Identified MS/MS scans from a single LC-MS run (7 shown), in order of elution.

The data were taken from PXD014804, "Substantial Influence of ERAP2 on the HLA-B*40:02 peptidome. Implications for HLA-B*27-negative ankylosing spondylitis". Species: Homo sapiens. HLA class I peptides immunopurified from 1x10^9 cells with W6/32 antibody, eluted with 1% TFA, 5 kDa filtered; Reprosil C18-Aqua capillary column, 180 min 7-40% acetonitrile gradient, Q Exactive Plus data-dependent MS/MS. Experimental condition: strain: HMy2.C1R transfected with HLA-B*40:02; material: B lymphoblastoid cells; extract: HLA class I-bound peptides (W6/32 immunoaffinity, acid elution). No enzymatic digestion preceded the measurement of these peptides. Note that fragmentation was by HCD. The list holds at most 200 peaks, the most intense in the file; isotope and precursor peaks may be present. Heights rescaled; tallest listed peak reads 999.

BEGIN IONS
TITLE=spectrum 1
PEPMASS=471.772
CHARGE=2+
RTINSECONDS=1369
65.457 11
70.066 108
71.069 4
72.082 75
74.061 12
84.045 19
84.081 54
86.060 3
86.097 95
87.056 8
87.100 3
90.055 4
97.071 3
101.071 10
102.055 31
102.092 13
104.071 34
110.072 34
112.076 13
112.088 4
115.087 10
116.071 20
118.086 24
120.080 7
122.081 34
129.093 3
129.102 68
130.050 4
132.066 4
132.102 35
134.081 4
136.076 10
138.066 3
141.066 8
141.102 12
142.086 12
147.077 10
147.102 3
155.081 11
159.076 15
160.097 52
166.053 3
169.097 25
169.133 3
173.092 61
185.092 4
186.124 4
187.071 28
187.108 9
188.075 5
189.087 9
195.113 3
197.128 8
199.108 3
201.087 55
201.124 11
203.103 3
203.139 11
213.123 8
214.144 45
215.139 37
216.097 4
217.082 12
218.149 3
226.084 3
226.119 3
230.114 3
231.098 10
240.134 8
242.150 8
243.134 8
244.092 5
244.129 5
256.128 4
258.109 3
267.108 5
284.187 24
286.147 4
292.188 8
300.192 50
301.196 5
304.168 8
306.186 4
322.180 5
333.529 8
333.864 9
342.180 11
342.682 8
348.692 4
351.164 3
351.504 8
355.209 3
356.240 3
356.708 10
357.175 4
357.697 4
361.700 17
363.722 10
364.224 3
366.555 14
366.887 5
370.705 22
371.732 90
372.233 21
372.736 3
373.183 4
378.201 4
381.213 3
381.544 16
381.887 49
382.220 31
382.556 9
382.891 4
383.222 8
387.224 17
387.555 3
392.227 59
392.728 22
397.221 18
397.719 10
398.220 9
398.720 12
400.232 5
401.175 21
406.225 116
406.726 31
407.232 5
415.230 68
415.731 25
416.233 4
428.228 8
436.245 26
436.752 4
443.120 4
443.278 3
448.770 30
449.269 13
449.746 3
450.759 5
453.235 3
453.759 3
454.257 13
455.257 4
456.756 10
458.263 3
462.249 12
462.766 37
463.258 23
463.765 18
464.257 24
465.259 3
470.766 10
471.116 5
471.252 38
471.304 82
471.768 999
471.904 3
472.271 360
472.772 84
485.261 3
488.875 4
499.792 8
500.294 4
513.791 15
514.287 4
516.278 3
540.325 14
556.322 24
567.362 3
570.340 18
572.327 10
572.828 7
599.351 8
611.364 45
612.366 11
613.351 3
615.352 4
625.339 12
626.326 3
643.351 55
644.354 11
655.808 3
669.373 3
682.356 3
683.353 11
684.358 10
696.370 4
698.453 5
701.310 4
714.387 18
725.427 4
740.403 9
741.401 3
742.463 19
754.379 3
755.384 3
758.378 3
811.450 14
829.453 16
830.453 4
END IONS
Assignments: 132.102 y1, 203.139 y2, 300.192 y3, 387.224 y4, 742.463 y7, 371.732 y7^2, 436.245 y8^2, 201.087 b2, 428.228 b4, 556.322 b5, 643.351 b6, 322.180 b6^2, 740.403 b7, 370.705 b7^2, 811.450 b8, 406.225 b8^2, 725.427 y7-NH3, 625.339 b6-H2O, 626.326 b6-NH3, 361.700 b7-H2O^2, 397.221 b8-H2O^2, 173.092 a2, 244.129 a3, 400.232 a4, 462.766 prec-H2O^2, 463.258 prec-NH3^2, 256.128 int SPA, 356.240 int ARK, 372.233 int RKS, 70.066 imm. P, 84.045 imm. E-H2O, 84.081 imm. K-NH3, 86.097 imm. L/I, 102.055 imm. E, 112.088 imm. R-NH3, 71.069 imm. P 13C, 87.100 imm. L/I 13C, 301.196 y3 13C, 397.719 b8-H2O^2 13C, 398.220 b8-H2O^2 13C2, 406.726 b8^2 13C, 644.354 b6 13C, 741.401 b7 13C
Match: AEARKSPAL (prob. 0.99)
Chemical formula: C40H71N13O13
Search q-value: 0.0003
Neutral mass: 941.529 Da

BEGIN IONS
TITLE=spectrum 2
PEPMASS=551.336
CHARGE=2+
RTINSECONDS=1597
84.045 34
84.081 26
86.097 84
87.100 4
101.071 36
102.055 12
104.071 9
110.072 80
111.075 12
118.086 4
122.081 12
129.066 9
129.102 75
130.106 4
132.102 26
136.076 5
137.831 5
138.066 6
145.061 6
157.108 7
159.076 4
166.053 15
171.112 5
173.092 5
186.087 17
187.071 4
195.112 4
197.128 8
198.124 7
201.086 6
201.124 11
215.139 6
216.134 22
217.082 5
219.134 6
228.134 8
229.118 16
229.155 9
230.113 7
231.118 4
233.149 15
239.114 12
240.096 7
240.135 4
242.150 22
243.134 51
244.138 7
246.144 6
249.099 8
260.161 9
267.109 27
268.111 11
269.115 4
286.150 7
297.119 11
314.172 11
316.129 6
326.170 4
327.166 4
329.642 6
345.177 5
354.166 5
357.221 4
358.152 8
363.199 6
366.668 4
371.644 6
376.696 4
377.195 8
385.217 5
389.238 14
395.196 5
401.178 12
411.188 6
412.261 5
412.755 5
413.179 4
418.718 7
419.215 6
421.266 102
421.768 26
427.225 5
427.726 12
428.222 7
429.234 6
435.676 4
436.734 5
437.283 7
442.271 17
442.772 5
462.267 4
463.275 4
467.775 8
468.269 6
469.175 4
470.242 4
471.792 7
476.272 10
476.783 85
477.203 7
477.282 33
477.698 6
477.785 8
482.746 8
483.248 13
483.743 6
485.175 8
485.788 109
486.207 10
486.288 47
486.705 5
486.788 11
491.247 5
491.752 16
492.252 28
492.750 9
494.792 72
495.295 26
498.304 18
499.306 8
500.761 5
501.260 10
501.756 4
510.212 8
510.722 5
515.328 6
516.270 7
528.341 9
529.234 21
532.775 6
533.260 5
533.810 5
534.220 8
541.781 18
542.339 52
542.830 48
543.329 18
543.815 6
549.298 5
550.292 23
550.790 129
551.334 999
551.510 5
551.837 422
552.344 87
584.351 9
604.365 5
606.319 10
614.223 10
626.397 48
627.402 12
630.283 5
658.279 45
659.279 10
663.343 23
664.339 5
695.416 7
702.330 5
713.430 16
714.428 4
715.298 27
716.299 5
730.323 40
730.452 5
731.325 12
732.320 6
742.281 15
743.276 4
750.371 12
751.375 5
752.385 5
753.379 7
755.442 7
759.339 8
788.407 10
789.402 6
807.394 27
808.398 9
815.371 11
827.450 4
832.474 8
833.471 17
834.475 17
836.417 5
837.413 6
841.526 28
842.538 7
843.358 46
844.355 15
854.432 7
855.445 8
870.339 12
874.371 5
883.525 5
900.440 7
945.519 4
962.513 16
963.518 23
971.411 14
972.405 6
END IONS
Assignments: 132.102 y1, 389.238 y3, 476.272 y4, 604.365 y5, 286.150 b2, 385.217 b3, 498.304 b4, 626.397 b5, 713.430 b6, 357.221 b6^2, 841.526 b7, 421.266 b7^2, 485.788 b8^2, 243.134 y2-H2O, 695.416 b6-H2O, 412.261 b7-H2O^2, 412.755 b7-NH3^2, 476.783 b8-H2O^2, 551.334 prec^2, 327.166 int SKE-H2O, 345.177 int SKE, 84.045 imm. E-H2O, 84.081 imm. K-NH3, 86.097 imm. L/I, 102.055 imm. E, 87.100 imm. L/I 13C, 244.138 y2-H2O 13C, 421.768 b7^2 13C, 477.282 b8-H2O^2 13C, 477.785 b8-H2O^2 13C2, 486.288 b8^2 13C, 486.788 b8^2 13C2, 499.306 b4 13C, 551.837 prec^2 13C, 552.344 prec^2 13C2, 627.402 b5 13C, 714.428 b6 13C
Match: REVLKSKEL (prob. 0.99)
Chemical formula: C48H88N14O15
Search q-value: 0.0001
Neutral mass: 1100.657 Da

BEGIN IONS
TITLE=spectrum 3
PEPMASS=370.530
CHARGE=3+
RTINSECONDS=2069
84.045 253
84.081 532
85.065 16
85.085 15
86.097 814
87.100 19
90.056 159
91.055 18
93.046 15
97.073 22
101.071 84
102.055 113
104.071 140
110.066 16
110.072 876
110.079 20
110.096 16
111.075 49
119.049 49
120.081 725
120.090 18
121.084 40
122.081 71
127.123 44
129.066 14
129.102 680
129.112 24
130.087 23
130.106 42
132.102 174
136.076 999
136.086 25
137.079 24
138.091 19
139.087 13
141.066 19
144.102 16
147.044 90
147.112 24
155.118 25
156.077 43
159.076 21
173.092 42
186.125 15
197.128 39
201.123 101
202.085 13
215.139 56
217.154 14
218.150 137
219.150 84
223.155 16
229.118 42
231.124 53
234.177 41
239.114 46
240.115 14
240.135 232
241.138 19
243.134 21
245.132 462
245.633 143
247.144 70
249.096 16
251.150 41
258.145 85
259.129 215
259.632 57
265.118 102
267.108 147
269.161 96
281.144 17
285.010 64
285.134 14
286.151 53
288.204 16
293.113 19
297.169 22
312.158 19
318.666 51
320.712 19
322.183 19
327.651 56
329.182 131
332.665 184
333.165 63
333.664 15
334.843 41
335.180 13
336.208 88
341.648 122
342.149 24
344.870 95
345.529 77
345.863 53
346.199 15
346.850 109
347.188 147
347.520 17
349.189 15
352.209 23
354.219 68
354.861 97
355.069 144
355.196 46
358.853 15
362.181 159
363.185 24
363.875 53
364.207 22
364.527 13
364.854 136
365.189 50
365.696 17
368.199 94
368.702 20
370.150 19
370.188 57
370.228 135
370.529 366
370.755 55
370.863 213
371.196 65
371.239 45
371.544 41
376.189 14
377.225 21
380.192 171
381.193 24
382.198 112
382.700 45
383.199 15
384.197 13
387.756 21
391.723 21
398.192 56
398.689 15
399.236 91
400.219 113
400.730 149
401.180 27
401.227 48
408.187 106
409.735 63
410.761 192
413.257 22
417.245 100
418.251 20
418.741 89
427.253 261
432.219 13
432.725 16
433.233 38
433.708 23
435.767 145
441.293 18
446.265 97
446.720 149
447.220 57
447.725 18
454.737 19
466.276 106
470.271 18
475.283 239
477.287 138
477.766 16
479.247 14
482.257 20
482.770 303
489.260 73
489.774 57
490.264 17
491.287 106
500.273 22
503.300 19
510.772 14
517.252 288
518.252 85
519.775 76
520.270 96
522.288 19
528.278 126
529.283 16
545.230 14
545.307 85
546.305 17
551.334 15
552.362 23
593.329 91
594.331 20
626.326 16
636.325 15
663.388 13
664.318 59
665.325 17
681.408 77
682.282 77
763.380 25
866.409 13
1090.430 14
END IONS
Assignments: 90.056 y1, 218.150 y2, 347.188 y3, 446.265 y4, 593.329 y5, 297.169 y5^2, 365.696 y6^2, 267.108 b2, 380.192 b3, 517.252 b4, 259.129 b4^2, 664.318 b5, 332.665 b5^2, 763.380 b6, 382.198 b6^2, 446.720 b7^2, 510.772 b8^2, 201.123 y2-NH3, 329.182 y3-H2O, 249.096 b2-H2O, 362.181 b3-H2O, 239.114 a2, 489.260 a4, 636.325 a5, 364.527 prec-H2O^3, 364.854 prec-NH3^3, 370.529 prec^3, 376.189 int FVE, 84.045 imm. E-H2O, 84.081 imm. K-NH3, 86.097 imm. L/I, 102.055 imm. E, 110.072 imm. H, 120.081 imm. F, 85.085 imm. K-NH3 13C, 87.100 imm. L/I 13C, 111.075 imm. H 13C, 121.084 imm. F 13C, 240.115 a2 13C, 259.632 b4^2 13C, 333.165 b5^2 13C, 333.664 b5^2 13C2, 363.185 b3-H2O 13C, 365.189 prec-NH3^3 13C, 370.863 prec^3 13C, 371.196 prec^3 13C2, 381.193 b3 13C, 382.700 b6^2 13C, 383.199 b6^2 13C2, 447.220 b7^2 13C, 447.725 b7^2 13C2, 490.264 a4 13C, 518.252 b4 13C, 594.331 y5 13C, 665.325 b5 13C
Match: HELHFVEKA (prob. 0.99)
Chemical formula: C51H76N14O14
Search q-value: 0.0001
Neutral mass: 1108.568 Da

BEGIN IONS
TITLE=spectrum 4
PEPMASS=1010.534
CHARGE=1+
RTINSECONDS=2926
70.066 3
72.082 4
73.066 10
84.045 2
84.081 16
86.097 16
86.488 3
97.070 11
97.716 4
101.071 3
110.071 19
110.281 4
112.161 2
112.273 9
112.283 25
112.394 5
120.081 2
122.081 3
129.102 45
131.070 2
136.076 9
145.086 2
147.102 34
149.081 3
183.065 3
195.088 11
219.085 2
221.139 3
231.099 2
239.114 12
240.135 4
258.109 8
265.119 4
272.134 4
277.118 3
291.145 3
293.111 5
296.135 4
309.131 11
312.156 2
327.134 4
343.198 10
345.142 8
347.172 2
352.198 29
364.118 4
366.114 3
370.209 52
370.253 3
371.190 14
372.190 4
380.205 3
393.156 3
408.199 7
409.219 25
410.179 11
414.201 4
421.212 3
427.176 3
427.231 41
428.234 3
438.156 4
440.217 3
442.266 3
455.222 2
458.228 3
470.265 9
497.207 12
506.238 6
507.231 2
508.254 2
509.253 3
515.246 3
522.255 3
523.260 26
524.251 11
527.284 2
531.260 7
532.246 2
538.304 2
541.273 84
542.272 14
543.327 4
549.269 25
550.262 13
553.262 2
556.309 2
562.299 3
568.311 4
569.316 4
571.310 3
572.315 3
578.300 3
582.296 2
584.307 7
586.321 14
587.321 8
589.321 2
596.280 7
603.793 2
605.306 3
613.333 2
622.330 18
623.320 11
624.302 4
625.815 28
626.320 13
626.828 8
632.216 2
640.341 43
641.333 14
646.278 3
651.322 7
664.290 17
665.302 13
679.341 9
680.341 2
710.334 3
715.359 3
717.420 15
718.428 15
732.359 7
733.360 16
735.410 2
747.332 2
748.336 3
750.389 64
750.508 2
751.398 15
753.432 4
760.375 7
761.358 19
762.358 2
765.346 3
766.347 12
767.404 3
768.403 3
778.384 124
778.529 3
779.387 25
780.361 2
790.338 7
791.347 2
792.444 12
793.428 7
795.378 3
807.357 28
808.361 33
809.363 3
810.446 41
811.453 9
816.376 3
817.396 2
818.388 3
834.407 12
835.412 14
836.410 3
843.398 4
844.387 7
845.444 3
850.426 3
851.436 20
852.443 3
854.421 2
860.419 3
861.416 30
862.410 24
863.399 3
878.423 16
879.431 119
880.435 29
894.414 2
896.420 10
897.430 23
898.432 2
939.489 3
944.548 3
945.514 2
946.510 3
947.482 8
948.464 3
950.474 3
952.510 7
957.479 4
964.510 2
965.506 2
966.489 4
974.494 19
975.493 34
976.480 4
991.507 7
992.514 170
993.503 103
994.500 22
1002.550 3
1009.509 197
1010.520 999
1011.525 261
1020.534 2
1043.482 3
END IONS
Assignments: 370.209 y3, 427.231 y4, 541.273 y5, 640.341 y6, 753.432 y7, 810.446 y8, 939.489 y9, 258.109 b3, 371.190 b4, 470.265 b5, 584.307 b6, 641.333 b7, 778.384 b8, 879.431 b9, 352.198 y3-H2O, 409.219 y4-H2O, 523.260 y5-H2O, 524.251 y5-NH3, 622.330 y6-H2O, 735.410 y7-H2O, 792.444 y8-H2O, 793.428 y8-NH3, 623.320 b7-H2O, 624.302 b7-NH3, 760.375 b8-H2O, 761.358 b8-NH3, 861.416 b9-H2O, 343.198 a4, 442.266 a5, 556.309 a6, 613.333 a7, 750.389 a8, 851.436 a9, 992.514 prec-H2O, 993.503 prec-NH3, 195.088 int GH, 239.114 int HT, 296.135 int GHT, 309.131 int NGH, 408.199 int VNGH, 410.179 int NGHT, 72.082 imm. V, 84.045 imm. E-H2O, 86.097 imm. L/I, 110.071 imm. H, 372.190 b4 13C, 428.234 y4 13C, 542.272 y5 13C, 751.398 a8 13C, 762.358 b8-NH3 13C, 779.387 b8 13C, 811.453 y8 13C, 852.443 a9 13C, 880.435 b9 13C, 994.500 prec-NH3 13C
Match: AEGIVNGHTL (prob. 0.90)
Chemical formula: C43H71N13O15
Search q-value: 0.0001
Neutral mass: 1009.527 Da
Likely interfering peptide: YEKQDTLL [z=1] - 293.111 b2, 421.212 b3, 549.269 b4, 589.321 y5, 664.290 b5, 717.420 y6, 765.346 b6, 878.423 b7

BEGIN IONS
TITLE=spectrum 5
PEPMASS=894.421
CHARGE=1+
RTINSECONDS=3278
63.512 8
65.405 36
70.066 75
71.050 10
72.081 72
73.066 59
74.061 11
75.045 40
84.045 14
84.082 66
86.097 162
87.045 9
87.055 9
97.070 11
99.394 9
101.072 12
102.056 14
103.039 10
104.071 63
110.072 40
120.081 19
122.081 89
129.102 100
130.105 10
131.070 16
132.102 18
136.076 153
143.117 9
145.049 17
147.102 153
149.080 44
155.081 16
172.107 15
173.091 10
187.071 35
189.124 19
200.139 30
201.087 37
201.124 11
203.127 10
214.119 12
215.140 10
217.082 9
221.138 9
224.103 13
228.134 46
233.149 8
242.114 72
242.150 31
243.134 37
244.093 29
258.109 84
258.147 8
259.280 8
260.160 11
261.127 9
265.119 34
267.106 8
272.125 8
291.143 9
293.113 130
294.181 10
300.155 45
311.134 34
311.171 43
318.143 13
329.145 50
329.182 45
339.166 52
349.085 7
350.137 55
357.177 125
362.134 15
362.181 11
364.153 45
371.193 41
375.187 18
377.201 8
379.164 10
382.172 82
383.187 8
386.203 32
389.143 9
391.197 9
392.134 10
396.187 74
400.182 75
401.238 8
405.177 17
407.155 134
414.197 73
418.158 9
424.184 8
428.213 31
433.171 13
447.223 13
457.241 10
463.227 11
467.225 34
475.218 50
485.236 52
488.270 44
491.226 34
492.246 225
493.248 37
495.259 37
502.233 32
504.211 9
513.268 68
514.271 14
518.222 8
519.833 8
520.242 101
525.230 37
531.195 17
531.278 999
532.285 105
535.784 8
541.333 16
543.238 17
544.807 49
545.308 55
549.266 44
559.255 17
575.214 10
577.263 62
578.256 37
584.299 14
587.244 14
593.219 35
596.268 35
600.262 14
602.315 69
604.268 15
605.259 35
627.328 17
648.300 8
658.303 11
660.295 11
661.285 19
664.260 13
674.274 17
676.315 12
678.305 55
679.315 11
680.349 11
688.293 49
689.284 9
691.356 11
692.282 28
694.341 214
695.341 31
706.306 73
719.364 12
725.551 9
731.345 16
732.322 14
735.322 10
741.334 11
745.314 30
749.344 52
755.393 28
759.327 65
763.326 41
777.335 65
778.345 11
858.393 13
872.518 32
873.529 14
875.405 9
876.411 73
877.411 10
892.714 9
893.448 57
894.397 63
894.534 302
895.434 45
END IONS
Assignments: 189.124 y2, 375.187 y4, 488.270 y5, 602.315 y7, 731.345 y8, 293.113 b2, 350.137 b3, 407.155 b4, 520.242 b5, 577.263 b6, 706.306 b7, 777.335 b8, 300.155 y3-H2O, 357.177 y4-H2O, 584.299 y7-H2O, 389.143 b4-H2O, 502.233 b5-H2O, 559.255 b6-H2O, 688.293 b7-H2O, 759.327 b8-H2O, 265.119 a2, 379.164 a4, 492.246 a5, 549.266 a6, 678.305 a7, 749.344 a8, 876.411 prec-H2O, 228.134 int GGI, 244.093 int EGG, 258.109 int GEA, 371.193 int IGEA, 72.081 imm. V, 84.045 imm. E-H2O, 86.097 imm. L/I, 102.056 imm. E, 136.076 imm. Y, 493.248 a5 13C, 679.315 a7 13C, 778.345 b8 13C, 877.411 prec-H2O 13C
Match: YEGGIGEAV (prob. 0.99)
Chemical formula: C39H59N9O15
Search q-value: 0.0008
Neutral mass: 893.414 Da

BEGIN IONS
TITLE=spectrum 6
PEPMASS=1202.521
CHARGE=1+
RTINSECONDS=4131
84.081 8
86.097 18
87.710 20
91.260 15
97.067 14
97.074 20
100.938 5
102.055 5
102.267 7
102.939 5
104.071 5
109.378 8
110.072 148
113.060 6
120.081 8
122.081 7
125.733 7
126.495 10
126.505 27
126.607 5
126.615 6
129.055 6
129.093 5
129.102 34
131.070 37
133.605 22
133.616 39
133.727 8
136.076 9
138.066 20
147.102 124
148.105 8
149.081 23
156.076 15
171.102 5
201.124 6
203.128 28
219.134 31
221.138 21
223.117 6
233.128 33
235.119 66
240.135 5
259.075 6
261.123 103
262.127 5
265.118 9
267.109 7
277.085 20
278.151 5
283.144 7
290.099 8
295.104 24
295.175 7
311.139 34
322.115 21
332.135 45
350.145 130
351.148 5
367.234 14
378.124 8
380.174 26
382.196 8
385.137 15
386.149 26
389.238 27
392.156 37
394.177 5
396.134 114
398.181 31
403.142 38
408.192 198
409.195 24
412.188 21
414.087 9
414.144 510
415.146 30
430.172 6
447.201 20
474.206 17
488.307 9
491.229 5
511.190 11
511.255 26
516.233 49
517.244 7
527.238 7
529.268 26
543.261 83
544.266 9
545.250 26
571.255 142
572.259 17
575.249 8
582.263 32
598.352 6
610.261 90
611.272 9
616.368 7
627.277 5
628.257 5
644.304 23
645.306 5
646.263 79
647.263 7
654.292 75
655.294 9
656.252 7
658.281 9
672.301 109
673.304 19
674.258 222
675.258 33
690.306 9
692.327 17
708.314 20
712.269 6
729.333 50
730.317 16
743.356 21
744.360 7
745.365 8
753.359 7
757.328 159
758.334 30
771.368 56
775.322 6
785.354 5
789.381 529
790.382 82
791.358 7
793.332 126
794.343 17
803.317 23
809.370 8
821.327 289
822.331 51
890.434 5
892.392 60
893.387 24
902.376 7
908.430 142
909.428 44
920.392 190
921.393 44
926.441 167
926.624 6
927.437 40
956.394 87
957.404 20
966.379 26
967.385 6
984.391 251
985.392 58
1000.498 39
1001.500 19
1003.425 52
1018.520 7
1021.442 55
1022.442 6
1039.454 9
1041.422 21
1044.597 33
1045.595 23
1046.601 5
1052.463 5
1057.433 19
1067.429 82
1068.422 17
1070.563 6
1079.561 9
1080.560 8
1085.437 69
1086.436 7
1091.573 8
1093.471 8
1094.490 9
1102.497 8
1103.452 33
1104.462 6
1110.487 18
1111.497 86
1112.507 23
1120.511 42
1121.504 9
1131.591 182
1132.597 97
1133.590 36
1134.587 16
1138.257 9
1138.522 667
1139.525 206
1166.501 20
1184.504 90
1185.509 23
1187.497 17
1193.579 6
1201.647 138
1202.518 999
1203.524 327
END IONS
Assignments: 219.134 y2, 382.196 y3, 529.268 y4, 692.327 y5, 789.381 y6, 926.441 y7, 277.085 b2, 414.144 b3, 674.258 b5, 821.327 b6, 984.391 b7, 1085.437 b8, 201.124 y2-H2O, 511.255 y4-H2O, 771.368 y6-H2O, 908.430 y7-H2O, 350.145 b3-CH4SO, 447.201 b4-CH4SO, 610.261 b5-CH4SO, 656.252 b5-H2O, 757.328 b6-CH4SO, 803.317 b6-H2O, 920.392 b7-CH4SO, 966.379 b7-H2O, 1021.442 b8-CH4SO, 1067.429 b8-H2O, 386.149 a3, 646.263 a5, 793.332 a6, 956.394 a7, 1138.522 prec-CH4SO, 1184.504 prec-H2O, 1202.518 prec, 394.177 int FYT-H2O, 398.181 int HPY, 408.192 int PYF, 412.188 int FYT, 545.250 int HPYF, 571.255 int PYFY, 575.249 int YFYT, 672.301 int PYFYT, 102.055 imm. E, 110.072 imm. H, 120.081 imm. F, 136.076 imm. Y, 351.148 b3-CH4SO 13C, 409.195 int PYF 13C, 415.146 b3 13C, 572.259 int PYFY 13C, 647.263 a5 13C, 673.304 int PYFYT 13C, 675.258 b5 13C, 758.334 b6-CH4SO 13C, 790.382 y6 13C, 822.331 b6 13C, 909.428 y7-H2O 13C, 921.393 b7-CH4SO 13C, 927.437 y7 13C, 957.404 a7 13C, 967.385 b7-H2O 13C, 985.392 b7 13C, 1022.442 b8-CH4SO 13C, 1086.436 b8 13C, 1139.525 prec-CH4SO 13C, 1185.509 prec-H2O 13C, 1203.524 prec 13C
Match: M[Oxidation]EHPYFYTV (prob. 0.99)
Chemical formula: C57H75N11O16S
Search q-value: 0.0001
Neutral mass: 1201.514 Da

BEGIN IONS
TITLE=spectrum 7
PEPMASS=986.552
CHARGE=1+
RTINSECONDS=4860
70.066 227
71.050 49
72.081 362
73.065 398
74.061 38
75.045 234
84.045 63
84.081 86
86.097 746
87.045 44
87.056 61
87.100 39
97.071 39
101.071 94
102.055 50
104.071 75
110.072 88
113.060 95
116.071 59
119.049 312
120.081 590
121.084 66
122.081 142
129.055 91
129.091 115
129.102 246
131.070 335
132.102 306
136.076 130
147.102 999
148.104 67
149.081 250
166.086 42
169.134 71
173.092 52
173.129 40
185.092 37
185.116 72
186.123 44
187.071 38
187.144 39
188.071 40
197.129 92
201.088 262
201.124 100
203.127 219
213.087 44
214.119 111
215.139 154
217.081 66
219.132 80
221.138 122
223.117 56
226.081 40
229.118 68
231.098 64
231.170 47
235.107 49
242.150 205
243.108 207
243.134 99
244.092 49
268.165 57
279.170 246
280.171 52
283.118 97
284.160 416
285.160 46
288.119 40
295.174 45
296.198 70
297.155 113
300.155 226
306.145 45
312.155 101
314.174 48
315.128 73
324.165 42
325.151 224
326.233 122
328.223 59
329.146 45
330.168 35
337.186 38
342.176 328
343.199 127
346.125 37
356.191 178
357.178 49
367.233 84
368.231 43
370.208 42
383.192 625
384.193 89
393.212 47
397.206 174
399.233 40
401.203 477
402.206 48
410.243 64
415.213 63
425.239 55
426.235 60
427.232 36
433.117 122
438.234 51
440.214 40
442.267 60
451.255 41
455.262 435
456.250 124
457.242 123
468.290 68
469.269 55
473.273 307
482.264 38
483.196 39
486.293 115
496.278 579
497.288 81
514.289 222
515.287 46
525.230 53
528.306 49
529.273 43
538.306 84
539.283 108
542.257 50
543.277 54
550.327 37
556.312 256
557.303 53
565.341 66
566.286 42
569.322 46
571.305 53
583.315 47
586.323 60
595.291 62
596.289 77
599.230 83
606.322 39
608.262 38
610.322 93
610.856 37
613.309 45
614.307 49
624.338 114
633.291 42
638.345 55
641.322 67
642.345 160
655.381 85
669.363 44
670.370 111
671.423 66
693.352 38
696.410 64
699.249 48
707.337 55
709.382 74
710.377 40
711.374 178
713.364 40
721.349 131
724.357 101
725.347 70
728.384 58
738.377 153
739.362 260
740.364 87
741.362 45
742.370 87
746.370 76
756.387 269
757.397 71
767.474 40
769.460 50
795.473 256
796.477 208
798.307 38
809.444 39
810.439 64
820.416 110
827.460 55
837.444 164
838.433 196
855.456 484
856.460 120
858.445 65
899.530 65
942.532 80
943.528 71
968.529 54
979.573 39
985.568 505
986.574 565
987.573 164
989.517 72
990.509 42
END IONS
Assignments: 132.102 y1, 231.170 y2, 473.273 y4, 201.088 b2, 300.155 b3, 401.203 b4, 514.289 b5, 642.345 b6, 756.387 b7, 855.456 b8, 455.262 y4-H2O, 456.250 y4-NH3, 383.192 b4-H2O, 496.278 b5-H2O, 624.338 b6-H2O, 738.377 b7-H2O, 739.362 b7-NH3, 837.444 b8-H2O, 838.433 b8-NH3, 173.092 a2, 486.293 a5, 827.460 a8, 312.155 int EVT-H2O, 330.168 int EVT, 342.176 int QNV, 343.199 int TIQ, 356.191 int IQN, 442.267 int VTIQ, 457.242 int TIQN, 72.081 imm. V, 74.061 imm. T, 84.045 imm. E-H2O, 86.097 imm. L/I, 87.056 imm. N, 101.071 imm. Q, 102.055 imm. E, 87.100 imm. L/I 13C, 384.193 b4-H2O 13C, 402.206 b4 13C, 740.364 b7-NH3 13C, 741.362 b7-NH3 13C2, 757.397 b7 13C, 856.460 b8 13C
Match: AEVTIQNVI (prob. 0.99)
Chemical formula: C43H75N11O15
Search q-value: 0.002
Neutral mass: 985.545 Da